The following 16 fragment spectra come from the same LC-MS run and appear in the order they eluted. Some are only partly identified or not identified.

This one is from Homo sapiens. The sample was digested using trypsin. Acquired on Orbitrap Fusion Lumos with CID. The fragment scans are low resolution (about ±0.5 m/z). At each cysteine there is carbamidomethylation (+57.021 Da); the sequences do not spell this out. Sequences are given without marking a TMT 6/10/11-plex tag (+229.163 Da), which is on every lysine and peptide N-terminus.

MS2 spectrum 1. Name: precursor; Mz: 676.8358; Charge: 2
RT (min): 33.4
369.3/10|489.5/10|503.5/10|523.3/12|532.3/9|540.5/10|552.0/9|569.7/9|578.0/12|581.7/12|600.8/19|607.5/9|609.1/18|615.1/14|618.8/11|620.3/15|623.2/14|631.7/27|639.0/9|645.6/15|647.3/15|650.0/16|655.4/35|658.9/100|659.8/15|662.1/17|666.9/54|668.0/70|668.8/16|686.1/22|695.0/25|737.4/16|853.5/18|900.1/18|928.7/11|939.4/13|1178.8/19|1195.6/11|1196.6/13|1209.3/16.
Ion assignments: none
Hits: unknown
Neutral mass: 1351.657 Da

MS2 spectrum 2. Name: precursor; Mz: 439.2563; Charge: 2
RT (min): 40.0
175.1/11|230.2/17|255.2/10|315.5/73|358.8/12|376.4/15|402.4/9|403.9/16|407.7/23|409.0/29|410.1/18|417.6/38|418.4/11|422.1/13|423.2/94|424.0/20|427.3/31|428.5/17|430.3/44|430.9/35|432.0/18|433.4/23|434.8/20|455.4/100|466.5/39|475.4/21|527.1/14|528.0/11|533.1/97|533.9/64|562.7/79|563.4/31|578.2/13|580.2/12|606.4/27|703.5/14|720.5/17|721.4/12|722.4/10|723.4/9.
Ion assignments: none
Hits: not identified
Neutral mass: 876.498 Da

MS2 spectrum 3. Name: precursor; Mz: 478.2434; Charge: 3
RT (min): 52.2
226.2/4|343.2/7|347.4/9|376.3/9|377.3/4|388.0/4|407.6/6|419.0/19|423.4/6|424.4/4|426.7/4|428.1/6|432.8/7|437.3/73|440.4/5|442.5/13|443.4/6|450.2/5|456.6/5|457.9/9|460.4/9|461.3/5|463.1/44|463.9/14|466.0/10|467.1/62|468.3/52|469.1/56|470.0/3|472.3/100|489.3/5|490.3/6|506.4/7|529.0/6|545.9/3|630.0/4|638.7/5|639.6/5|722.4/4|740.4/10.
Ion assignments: none
Hits: unassigned
Neutral mass: 1431.708 Da

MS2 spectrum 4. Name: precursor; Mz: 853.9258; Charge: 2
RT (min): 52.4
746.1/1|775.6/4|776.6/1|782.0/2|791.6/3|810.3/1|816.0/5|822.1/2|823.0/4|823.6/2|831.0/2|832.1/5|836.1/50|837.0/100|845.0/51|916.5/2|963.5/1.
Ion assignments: none
Hits: unassigned
Neutral mass: 1705.837 Da

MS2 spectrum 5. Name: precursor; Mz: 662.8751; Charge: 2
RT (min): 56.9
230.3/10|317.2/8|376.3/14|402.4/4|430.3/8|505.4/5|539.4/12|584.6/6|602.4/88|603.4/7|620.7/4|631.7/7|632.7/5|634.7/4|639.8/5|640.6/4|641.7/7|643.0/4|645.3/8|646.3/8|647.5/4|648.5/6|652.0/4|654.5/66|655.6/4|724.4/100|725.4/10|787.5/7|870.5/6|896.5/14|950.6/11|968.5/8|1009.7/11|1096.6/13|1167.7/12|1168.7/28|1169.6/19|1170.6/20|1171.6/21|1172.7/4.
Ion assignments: none
Hits: no peptide assigned
Neutral mass: 1323.736 Da

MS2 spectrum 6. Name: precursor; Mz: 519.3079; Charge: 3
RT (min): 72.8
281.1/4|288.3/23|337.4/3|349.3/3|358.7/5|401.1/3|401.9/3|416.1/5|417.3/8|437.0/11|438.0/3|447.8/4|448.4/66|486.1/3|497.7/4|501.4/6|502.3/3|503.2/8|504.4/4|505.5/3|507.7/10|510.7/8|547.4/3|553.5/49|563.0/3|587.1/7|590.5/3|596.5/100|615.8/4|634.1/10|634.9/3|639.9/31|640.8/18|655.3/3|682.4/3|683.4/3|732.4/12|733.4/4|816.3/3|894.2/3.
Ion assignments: none
Hits: no confident match
Neutral mass: 1554.902 Da

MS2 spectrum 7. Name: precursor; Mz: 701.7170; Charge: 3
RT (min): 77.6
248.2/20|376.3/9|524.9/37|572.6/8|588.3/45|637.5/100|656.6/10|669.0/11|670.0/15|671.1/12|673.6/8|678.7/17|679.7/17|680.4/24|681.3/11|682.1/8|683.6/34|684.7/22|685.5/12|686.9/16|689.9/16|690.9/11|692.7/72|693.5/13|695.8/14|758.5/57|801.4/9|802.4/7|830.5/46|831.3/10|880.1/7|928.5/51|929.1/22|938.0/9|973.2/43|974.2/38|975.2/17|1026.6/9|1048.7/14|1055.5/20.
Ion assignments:
- 376.3: y1 +K
- 830.5: y5
- 572.6: b7²⁺
- 637.5: b8²⁺ +E
- 686.9: b9²⁺ +V
- 695.8: precursor-H2O³⁺
- 831.3: y5 isotope
Hits:
1. NNERQLCEVLQNK, probability 40%
2. TIQTAFRQYQM[Oxidation]NK, probability 25%
Neutral mass: 2102.129 Da

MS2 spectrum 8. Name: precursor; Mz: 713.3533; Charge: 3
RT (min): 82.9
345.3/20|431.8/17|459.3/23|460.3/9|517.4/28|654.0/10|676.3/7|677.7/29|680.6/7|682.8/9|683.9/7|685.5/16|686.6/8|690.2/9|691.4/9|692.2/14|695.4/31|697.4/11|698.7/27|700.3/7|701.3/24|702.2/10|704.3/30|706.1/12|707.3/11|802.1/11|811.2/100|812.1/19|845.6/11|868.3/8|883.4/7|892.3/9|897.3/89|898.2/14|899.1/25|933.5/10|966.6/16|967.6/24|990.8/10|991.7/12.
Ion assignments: none
Hits: unknown
Neutral mass: 2137.038 Da

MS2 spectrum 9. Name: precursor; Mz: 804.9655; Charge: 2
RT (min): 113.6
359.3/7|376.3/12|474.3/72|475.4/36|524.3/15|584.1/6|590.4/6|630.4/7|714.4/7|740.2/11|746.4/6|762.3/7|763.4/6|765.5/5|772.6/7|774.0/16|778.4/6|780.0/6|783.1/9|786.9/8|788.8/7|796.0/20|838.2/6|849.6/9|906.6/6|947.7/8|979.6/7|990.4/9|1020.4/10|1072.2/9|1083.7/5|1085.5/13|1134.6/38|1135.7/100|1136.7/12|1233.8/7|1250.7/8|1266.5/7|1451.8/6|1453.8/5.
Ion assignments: none
Hits: none found
Neutral mass: 1607.916 Da

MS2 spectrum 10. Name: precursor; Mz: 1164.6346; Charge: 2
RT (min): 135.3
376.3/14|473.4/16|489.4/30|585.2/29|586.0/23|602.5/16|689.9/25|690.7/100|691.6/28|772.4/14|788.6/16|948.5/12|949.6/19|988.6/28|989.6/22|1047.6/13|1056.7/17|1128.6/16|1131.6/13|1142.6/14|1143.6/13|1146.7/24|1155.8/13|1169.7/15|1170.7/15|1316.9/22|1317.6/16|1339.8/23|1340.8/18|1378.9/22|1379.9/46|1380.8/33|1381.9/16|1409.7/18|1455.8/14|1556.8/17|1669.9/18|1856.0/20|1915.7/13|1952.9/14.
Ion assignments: none
Hits: no peptide assigned
Neutral mass: 2327.255 Da

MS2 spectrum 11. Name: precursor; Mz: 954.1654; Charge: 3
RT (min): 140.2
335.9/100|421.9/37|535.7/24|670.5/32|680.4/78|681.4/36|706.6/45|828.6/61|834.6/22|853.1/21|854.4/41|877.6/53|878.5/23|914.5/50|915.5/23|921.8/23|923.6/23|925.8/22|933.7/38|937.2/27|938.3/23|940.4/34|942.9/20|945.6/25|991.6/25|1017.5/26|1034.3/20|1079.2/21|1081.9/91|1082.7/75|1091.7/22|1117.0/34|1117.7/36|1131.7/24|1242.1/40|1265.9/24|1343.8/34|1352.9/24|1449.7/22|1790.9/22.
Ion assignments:
- 670.5: y5
- 335.9: y5²⁺
- 421.9: y7²⁺ +GD
- 535.7: y9²⁺ +LD
- 706.6: y12²⁺ +LLD
- 1265.9: y23²⁺
- 1091.7: b9
- 1449.7: b12 +END
- 1790.9: b15 +LLD
- 1343.8: b23²⁺
- 1017.5: b8-NH3
Hits:
1. TLGLGSLYGENDLLDLDGDPLRER, probability 90%
Chemical formula: C121[13C]4H203N32[15N]O43; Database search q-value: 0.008; Protein: Rho guanine nucleotide exchange factor 11 (ARHGEF11, O15085); Neutral mass: 2859.474 Da; Order not fixed by the main ion series: L2-G9, E10-D12, L13-D15, L16-D17, G18-D19, P20-E23

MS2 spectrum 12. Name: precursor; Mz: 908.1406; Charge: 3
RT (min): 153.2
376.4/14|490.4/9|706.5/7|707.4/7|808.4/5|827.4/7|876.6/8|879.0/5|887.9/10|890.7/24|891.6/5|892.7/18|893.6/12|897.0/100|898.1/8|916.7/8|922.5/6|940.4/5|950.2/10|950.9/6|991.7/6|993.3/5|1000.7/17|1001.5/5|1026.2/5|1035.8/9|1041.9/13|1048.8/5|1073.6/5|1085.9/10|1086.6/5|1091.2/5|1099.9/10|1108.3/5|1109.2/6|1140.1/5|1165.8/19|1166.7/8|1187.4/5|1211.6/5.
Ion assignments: none
Hits: unidentified
Neutral mass: 2721.400 Da

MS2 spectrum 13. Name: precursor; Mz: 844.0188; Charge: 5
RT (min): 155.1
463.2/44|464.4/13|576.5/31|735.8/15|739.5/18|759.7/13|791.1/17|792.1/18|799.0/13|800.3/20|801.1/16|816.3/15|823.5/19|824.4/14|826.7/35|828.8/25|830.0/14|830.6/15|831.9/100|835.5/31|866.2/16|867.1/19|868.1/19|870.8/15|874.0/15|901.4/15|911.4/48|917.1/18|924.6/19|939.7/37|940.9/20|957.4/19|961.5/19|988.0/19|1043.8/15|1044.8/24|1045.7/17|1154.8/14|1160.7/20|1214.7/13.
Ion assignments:
- 463.2: y2 +SK
- 576.5: y3 +L
- 739.5: y4 +Y
- 835.5: y12²⁺
- 1044.8: b16²⁺
- 464.4: y2 isotope
Hits:
1. NSCTVITDLEEQLNQLTEDNAELNNQNFYLSK, probability 60%
Neutral mass: 4215.058 Da

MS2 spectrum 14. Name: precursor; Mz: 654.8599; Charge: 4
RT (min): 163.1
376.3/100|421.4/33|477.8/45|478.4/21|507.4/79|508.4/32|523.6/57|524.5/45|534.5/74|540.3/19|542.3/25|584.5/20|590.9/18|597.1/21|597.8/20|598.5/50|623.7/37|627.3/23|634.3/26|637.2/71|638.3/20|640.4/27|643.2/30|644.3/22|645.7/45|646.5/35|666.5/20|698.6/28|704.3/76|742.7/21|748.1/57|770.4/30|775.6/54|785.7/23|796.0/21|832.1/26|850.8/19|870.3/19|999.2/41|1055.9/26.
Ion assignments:
- 376.3: y1 +K
- 507.4: y2 +M
- 775.6: y11²⁺
- 832.1: y12²⁺ +L
- 770.4: b5
- 870.3: b14²⁺
- 999.2: b16²⁺ +EE
- 1055.9: b17²⁺ +L
- 640.4: b4-NH3
- 508.4: y2 isotope
Hits:
1. NEALIALLNEGEELEELMK, probability 90%
Chemical formula: C109[13C]8H196N24[15N]2O38S; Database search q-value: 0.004; Protein: Plastin-1 (PLS1, Q14651); Neutral mass: 2615.410 Da; Order not fixed by the main ion series: N1-I5, A6-L7, N9-L14

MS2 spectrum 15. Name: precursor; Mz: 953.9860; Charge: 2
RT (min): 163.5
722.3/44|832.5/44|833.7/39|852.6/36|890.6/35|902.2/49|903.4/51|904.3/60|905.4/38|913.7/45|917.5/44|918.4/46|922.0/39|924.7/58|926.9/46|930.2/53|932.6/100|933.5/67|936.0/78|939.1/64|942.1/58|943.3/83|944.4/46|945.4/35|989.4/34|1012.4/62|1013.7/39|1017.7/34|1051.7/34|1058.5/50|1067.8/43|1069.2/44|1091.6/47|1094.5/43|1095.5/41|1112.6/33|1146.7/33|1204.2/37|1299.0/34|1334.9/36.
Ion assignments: none
Hits: no reliable match
Neutral mass: 1905.957 Da

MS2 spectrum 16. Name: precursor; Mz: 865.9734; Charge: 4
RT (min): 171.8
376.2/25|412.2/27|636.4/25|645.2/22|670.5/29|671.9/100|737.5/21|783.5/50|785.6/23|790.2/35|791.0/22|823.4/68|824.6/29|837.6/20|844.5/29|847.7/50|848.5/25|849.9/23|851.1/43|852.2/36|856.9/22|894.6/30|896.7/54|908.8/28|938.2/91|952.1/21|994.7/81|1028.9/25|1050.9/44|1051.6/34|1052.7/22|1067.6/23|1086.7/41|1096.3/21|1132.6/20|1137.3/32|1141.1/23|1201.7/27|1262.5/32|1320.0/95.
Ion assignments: none
Hits: not identified
Neutral mass: 3459.864 Da